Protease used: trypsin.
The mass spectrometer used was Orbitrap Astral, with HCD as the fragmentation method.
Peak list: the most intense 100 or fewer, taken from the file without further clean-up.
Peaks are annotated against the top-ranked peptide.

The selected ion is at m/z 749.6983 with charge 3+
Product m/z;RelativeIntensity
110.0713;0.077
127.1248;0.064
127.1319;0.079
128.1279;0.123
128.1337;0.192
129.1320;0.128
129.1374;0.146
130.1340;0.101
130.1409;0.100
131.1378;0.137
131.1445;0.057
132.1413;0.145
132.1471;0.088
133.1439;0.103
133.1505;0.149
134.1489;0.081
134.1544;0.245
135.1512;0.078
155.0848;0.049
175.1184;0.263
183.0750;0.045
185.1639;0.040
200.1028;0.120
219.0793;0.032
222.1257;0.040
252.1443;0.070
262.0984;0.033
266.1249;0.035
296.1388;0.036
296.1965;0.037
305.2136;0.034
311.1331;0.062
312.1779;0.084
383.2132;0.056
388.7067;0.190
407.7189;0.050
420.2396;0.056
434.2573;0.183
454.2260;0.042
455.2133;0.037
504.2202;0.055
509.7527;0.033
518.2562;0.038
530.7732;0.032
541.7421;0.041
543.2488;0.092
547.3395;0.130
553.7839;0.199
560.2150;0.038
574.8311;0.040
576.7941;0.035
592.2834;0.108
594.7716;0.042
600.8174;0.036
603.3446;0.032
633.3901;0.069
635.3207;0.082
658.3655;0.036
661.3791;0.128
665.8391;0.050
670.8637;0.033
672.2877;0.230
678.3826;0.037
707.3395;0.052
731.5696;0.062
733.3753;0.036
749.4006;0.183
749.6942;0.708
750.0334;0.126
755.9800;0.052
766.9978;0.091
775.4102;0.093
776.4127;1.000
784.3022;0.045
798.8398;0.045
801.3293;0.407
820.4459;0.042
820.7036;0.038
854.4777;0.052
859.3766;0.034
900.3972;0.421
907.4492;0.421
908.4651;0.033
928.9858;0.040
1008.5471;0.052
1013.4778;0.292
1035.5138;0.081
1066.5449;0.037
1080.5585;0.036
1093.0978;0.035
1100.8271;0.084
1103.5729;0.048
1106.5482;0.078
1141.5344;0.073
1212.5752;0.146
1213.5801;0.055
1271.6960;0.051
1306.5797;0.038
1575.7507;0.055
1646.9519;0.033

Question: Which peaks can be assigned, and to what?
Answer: y1 +R 175.1184, y2 +H 312.1779, y3 +A 383.2132, y4 +C(+57.02) 543.2488, y5 +E 672.2877, y6 +E 801.3293, y7 +V 900.3972, y8 +L 1013.4778, y9 +Q 1141.5344, y10 +A 1212.5752, b1 +(+304.21)-E 434.2573, b2 +L 547.3395, b3 +N 661.3791, b4 +D 776.4127, b5 +M 907.4492, b6 +Q 1035.5138, b7 +A 1106.5482, y6-NH3 784.3022, a3 633.3901, precursor(3+) 749.6942, int QA 200.1028, imm H 110.0713, intact tag 305.2136, tag reporter 127.1248, tag reporter 127.1319, tag reporter 128.1279, tag reporter 128.1337, tag reporter 129.1320, tag reporter 129.1374, tag reporter 130.1340, tag reporter 130.1409, tag reporter 131.1378, tag reporter 131.1445, tag reporter 132.1413, tag reporter 132.1471, tag reporter 133.1439, tag reporter 133.1505, tag reporter 134.1489, tag reporter 134.1544, tag reporter 135.1512, precursor(3+) M+1 750.0334, y10 M+1 1213.5801

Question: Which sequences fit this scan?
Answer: (+304.21)-ELNDMQAQLVEEC(+57.02)AHR (99%)

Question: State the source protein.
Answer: Rho-associated protein kinase 1 (ROCK1, Q13464), residues 1058 to 1073.

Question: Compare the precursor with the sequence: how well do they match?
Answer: We calculate m/z 749.6988, so the error is -0.6 ppm.